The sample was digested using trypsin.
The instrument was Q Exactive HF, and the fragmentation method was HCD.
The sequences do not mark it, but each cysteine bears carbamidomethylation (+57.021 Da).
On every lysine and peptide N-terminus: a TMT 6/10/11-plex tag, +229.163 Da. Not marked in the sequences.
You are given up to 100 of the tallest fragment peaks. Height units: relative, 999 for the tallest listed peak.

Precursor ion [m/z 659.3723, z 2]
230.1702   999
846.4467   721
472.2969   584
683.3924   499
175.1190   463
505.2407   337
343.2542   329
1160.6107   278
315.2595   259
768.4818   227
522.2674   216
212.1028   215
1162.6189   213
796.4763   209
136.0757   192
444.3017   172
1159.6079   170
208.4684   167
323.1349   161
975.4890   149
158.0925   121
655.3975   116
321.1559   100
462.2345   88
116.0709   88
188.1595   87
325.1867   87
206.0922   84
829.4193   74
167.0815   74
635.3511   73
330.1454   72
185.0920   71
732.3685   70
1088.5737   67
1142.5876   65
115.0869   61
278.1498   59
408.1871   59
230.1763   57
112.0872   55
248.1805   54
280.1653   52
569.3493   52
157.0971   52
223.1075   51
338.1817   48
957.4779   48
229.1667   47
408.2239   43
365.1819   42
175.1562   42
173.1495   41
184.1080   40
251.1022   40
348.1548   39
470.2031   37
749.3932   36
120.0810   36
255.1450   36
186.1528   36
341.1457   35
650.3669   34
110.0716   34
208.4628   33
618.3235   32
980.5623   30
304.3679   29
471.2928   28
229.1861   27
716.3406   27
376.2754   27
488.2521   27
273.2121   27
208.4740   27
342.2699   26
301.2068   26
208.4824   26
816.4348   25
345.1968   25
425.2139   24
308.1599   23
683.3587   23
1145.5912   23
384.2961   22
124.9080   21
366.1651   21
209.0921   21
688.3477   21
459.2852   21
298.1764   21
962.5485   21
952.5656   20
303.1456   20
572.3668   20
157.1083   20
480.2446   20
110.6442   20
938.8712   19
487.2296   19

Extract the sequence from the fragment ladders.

The neutral mass of the precursor (m/z 659.3723, 2+) is 1316.730 Da.

Beginning at water plus a proton (19.018), read the y ions from the C-terminus:
y1 175.1190: +156.1012 = R
y2 338.1817: +163.0627 = Y
y3 425.2139: +87.0322 = S
y4 522.2674: +97.0535 = P
y5 635.3511: +113.0837 = L/I
y6 749.3932: +114.0421 = N
y7 846.4467: +97.0535 = P
y8 975.4890: +129.0423 = E
Subtracting the last y ion from MH+: 342.25 = L/I with the terminal +229.16

The b-ion series, read from the N-terminus, with a start of 1.007 (one proton):
b1 343.2542: +342.2469 = L/I with the terminal +229.16
b2 472.2969: +129.0427 = E
b3 569.3493: +97.0524 = P
b4 683.3924: +114.0431 = N
b5 796.4763: +113.0839 = L/I
b7 980.5623: +184.0860 = a gap that fits P + S (order open)
Final b -> MH+ less water: 319.16 = a gap that fits R + Y (order open)

Sequence matched: IEPNLPSYR (theoretical mass 1316.729 Da). The steps do not tell L from I, so the letters chosen there are not shown by the ladders.

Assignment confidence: 0.99
Peak annotations:
  112.0872 immonium R-NH3
  136.0757 immonium Y
  157.0971 internal PS-CO
  157.1083 y1-H2O
  158.0925 y1-NH3
  167.0815 internal PS-H2O
  175.1190 y1
  184.1080 internal PN-CO
  185.0920 internal PS
  212.1028 internal PN
  223.1075 internal SY-CO
  230.1702 whole tag
  251.1022 internal SY
  280.1653 internal LPS-H2O
  298.1764 internal LPS
  315.2595 a1
  321.1559 y2-NH3
  323.1349 internal EPN-H2O
  325.1867 internal PNL
  330.1454 internal PSY-H2O
  338.1817 y2
  341.1457 internal EPN
  343.2542 b1
  348.1548 internal PSY
  408.1871 y3-NH3
  425.2139 y3
  444.3017 a2
  472.2969 b2
  488.2521 y8(2+)
  505.2407 y4-NH3
  522.2674 y4
  569.3493 b3
  618.3235 y5-NH3
  635.3511 y5
  650.3669 parent-H2O(2+)
  655.3975 a4
  683.3924 b4
  732.3685 y6-NH3
  749.3932 y6
  768.4818 a5
  796.4763 b5
  829.4193 y7-NH3
  846.4467 y7
  952.5656 a7
  957.4779 y8-H2O
  962.5485 b7-H2O
  975.4890 y8
  980.5623 b7